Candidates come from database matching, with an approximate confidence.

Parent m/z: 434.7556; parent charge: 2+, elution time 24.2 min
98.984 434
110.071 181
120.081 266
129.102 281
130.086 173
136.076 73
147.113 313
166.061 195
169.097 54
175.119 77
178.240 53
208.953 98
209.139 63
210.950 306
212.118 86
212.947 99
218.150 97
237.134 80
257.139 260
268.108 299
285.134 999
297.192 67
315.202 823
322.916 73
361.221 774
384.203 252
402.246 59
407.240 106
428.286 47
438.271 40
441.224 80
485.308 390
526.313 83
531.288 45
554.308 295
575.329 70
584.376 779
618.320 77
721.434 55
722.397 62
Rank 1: FHVGLPAK - confident
Mods: none
Elemental formula: C42H65N11O9
Precursor mass error: -0.0 ppm
Intensity explained: 76%
Bond coverage: 7 of 7
Stretches of unproven order: none
Peak labels:
98.984 434 n/a
110.071 181 immonium H
120.081 266 immonium F
129.102 281 y1-H2O
130.086 173 y1-NH3
136.076 73 n/a
147.113 313 y1
166.061 195 n/a
169.097 54 internal PA
175.119 77 n/a
178.240 53 n/a
208.953 98 n/a
209.139 63 internal HV-CO
210.950 306 n/a
212.118 86 n/a
212.947 99 n/a
218.150 97 y2
237.134 80 internal HV
257.139 260 a2
268.108 299 n/a
285.134 999 b2
297.192 67 y3-H2O
315.202 823 y3
322.916 73 n/a
361.221 774 y7++
384.203 252 b3
402.246 59 n/a
407.240 106 internal HVGL
428.286 47 y4
438.271 40 n/a
441.224 80 b4
485.308 390 y5
526.313 83 a5
531.288 45 n/a
554.308 295 b5
575.329 70 n/a
584.376 779 y6
618.320 77 n/a
721.434 55 y7
722.397 62 b7

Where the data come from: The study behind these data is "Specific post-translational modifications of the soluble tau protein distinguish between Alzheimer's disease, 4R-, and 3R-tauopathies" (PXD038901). Source organism: Homo sapiens. Proteins were cut into peptides with trypsin. Spectra were recorded on Orbitrap Fusion Lumos using HCD fragmentation.